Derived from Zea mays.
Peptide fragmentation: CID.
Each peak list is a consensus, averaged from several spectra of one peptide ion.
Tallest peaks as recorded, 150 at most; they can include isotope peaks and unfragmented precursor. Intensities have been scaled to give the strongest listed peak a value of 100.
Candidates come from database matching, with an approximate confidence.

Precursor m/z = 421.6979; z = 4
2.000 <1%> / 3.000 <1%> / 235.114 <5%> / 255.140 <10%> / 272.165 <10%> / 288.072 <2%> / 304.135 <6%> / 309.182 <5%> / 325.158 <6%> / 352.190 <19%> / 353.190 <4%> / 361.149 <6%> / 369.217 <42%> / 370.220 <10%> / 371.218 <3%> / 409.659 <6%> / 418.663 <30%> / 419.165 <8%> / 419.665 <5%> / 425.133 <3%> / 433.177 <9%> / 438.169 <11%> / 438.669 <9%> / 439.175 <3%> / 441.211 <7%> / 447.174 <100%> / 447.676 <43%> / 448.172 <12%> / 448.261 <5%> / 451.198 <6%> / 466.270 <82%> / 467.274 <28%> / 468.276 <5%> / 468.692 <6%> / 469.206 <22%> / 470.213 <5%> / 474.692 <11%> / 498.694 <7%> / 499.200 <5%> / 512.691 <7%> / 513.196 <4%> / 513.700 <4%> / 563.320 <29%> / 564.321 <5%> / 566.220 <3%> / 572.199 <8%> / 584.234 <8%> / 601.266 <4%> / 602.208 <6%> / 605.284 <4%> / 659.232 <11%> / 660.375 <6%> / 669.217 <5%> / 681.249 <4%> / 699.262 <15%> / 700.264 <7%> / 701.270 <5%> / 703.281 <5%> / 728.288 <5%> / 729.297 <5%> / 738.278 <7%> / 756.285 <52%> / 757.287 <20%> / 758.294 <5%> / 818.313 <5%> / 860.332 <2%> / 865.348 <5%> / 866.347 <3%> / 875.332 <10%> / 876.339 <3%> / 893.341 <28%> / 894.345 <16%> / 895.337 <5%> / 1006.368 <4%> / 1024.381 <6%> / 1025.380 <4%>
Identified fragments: {"272.165": "y2 +PR", "369.217": "y3 +P", "466.270": "y4 +P", "563.320": "y5 +P", "660.375": "y6 +P", "235.114": "b2 +HP", "469.206": "b4 +SF", "361.149": "b6^2+ +HD", "418.663": "b7^2+ +D", "893.341": "b8 +G", "447.174": "b8^2+", "1024.381": "b9 +M", "512.691": "b9^2+", "255.140": "y2-NH3", "352.190": "y3-NH3", "448.261": "y4-H2O", "304.135": "b3-H2O", "451.198": "b4-H2O", "703.281": "b6-H2O", "818.313": "b7-H2O", "409.659": "b7-H2O^2+", "875.332": "b8-H2O", "438.169": "b8-H2O^2+", "1006.368": "b9-H2O", "441.211": "a4", "865.348": "a8", "425.133": "HDDG internal", "584.234": "PSFHD internal", "699.262": "PSFHDD internal", "353.190": "y3-NH3 M+1", "370.220": "y3 M+1", "371.218": "y3 M+2", "419.165": "b7^2+ M+1", "419.665": "b7^2+ M+2", "438.669": "b8-H2O^2+ M+1", "439.175": "b8-H2O^2+ M+2", "447.676": "b8^2+ M+1", "448.172": "b8^2+ M+2", "467.274": "y4 M+1", "468.276": "y4 M+2", "470.213": "b4 M+1", "513.196": "b9^2+ M+1", "513.700": "b9^2+ M+2", "564.321": "y5 M+1", "700.264": "PSFHDD internal M+1", "701.270": "PSFHDD internal M+2", "866.347": "a8 M+1", "876.339": "b8-H2O M+1", "894.345": "b8 M+1", "895.337": "b8 M+2", "1025.380": "b9 M+1"}
First choice: HPSFHDDGMPPPPPR - almost certain
Chemical formula: C75H106N22O21S
Bond coverage: 10 of 14